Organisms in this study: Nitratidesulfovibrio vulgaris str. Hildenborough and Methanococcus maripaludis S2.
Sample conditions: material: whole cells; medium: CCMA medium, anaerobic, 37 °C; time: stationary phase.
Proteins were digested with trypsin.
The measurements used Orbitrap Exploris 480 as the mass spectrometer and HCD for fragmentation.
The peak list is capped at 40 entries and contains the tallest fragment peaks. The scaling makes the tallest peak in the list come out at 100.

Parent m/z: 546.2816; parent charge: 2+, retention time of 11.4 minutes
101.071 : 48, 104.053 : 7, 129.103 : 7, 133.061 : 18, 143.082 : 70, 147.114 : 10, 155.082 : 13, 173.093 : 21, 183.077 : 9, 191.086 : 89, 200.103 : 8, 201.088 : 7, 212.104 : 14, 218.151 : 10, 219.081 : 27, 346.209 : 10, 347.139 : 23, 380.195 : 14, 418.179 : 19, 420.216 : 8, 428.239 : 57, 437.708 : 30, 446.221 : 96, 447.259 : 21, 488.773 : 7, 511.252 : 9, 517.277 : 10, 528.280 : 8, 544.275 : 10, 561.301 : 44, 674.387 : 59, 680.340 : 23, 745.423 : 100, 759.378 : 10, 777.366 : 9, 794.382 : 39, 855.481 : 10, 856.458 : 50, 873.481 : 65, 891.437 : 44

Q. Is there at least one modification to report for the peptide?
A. No modification to report.

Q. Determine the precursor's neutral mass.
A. Mass (neutral) 1090.549 Da, computed as (m/z − 1.00728) × 2.

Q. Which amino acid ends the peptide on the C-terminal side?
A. Lysine, K.

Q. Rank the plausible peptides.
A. SMQALNTQAK
Chance of being right: 99%

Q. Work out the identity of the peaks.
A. 101.071 [Imm-Q], 104.053 [Imm-M], 129.103 [y1-H2O], 147.114 [y1], 191.086 [a2], 200.103 [internal-QA], 218.151 [y2], 219.081 [b2], 346.209 [y3], 347.139 [b3], 418.179 [b4], 428.239 [y8-H2O++], 447.259 [y4], 544.275 [y5-NH3], 561.301 [y5], 674.387 [y6], 745.423 [y7], 856.458 [y8-NH3], 873.481 [y8]
Likely co-fragmented peptide: EAPNYRVEN (2+, m/z 546.26): 133.061 [y1], 201.088 [b2], 517.277 [y4], 680.340 [y5], 794.382 [y6], 891.437 [y7]